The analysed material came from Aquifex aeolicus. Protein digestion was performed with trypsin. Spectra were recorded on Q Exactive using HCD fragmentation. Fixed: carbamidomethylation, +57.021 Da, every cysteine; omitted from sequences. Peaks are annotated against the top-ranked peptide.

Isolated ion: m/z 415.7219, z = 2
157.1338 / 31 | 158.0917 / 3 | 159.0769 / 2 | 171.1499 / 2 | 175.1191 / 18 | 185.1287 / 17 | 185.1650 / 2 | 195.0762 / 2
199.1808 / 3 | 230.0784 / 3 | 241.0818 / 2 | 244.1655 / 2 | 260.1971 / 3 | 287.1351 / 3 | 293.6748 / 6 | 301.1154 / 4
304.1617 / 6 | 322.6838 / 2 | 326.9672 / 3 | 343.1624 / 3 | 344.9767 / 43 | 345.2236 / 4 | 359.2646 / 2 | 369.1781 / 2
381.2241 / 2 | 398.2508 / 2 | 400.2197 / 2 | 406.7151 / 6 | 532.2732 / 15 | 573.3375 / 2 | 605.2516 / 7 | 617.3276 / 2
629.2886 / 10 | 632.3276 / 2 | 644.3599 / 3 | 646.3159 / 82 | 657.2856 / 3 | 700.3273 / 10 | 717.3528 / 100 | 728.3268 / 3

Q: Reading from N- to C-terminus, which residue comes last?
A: Arginine, R.

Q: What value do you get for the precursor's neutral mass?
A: (m/z − 1.00728) × 2 = 829.429 Da.

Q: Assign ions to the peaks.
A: 175.1191 y1 +R, 304.1617 y2 +E, 532.2732 y4 +DI, 646.3159 y5 +N, 717.3528 y6 +A, 185.1287 b2 +IA, 158.0917 y1-NH3, 287.1351 y2-NH3, 400.2197 y3-NH3, 629.2886 y5-NH3, 700.3273 y6-NH3, 157.1338 a2, 406.7151 precursor-H2O^2, 230.0784 internal ND, 301.1154 internal AND, 343.1624 internal NDI

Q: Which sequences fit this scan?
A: IANDIER [99%]